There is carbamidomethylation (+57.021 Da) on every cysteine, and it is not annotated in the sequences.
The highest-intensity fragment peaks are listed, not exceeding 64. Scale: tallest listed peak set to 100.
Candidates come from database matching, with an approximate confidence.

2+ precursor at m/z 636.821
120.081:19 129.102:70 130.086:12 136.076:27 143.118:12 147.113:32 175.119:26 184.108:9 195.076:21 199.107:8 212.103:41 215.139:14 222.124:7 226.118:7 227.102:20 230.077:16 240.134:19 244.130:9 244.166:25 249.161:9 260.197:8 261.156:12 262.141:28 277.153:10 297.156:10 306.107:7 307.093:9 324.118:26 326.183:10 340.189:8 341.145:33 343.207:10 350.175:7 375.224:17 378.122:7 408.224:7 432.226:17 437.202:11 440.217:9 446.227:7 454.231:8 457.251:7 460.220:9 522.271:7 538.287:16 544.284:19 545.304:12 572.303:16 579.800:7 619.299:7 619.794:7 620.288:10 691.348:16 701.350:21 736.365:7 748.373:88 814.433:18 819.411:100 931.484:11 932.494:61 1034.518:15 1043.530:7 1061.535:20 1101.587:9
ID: NPELAGFSNPAR - near certain
Calculated monoisotopic mass: 1271.6258 Da; Backbone bonds with an ion: 10 of 11; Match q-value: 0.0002; Residues the ladder does not order: P10-A11
Interpreted peaks:
120.081	immonium F
175.119	y_1
184.108	a_2
195.076	b_2-NH3
199.107	int(PE-CO)
212.103	b_2
227.102	int(PE)
324.118	b_3-NH3
326.183	y_3-NH3
340.189	int(PEL)
341.145	b_3
343.207	y_3
437.202	b_4-NH3
454.231	b_4
457.251	y_4
522.271	y_10-H2O^2+
544.284	y_5
579.800	y_11^2+
691.348	y_6
748.373	y_7
819.411	y_8
932.494	y_9
1043.530	y_10-H2O
1061.535	y_10

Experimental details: Recorded for this sample: organism: Metallosphaera javensis and Candidatus Micrarchaeota ARM-1; material: whole cells; treatment: co-culture with symbiont ARM-1. Peptides were generated by digestion with trypsin. Measured on Orbitrap Exploris 480 (HCD).